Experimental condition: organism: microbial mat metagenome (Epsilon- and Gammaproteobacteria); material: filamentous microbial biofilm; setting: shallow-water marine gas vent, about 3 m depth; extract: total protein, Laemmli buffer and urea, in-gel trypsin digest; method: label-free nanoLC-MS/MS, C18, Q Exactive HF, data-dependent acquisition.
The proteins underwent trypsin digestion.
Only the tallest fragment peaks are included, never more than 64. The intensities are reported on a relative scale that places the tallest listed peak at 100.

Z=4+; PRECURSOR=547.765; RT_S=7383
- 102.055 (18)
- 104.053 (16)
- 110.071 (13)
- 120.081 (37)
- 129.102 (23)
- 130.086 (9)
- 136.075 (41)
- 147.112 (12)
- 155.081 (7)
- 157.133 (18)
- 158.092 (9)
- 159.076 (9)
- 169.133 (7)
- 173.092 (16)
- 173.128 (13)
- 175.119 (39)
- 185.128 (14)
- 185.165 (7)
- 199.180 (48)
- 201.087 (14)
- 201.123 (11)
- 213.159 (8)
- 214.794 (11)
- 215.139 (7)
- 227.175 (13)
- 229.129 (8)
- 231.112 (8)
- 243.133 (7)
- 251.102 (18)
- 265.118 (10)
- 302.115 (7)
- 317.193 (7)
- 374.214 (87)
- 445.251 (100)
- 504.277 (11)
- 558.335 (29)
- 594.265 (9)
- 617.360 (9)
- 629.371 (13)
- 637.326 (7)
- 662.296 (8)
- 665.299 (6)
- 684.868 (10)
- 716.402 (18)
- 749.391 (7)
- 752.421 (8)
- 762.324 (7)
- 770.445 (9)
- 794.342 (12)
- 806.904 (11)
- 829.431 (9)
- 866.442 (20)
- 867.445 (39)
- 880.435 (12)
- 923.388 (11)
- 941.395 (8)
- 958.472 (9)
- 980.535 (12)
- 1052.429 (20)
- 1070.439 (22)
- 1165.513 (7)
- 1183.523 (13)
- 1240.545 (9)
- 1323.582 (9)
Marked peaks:
102.06 → a1
104.05 → imm(M)
136.08 → imm(Y)
157.13 → int(AI-CO)
158.09 → y1-NH3
159.08 → int(GT)
173.09 → int(AE-CO)
175.12 → y1
185.13 → int(AI)
201.09 → int(AE)
215.14 → int(EL-CO)
229.13 → y2-NH3
243.13 → int(EL)
265.12 → a2
317.19 → y3
374.21 → y4
445.25 → y5
558.34 → y6
594.27 → b4-H2O
629.37 → y7
662.30 → b11-H2O++
665.30 → b5-H2O
716.40 → y8
794.34 → b6-H2O
829.43 → y9-H2O
923.39 → b7-H2O
941.40 → b7
1052.43 → b8-H2O
1070.44 → b8
1165.51 → b9-H2O
1183.52 → b9
1240.55 → b10
1323.58 → b11-H2O
Candidate sequences: {"EYYRAEEELGTMSAIAGAAR": "almost certain"}
Chemical formula: C93H146N26O33S; Calculated mass: 2187.0266 Da; Intensity explained: 60%; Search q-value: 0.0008; Residues whose order the peaks leave open: E1-E7, T11-M12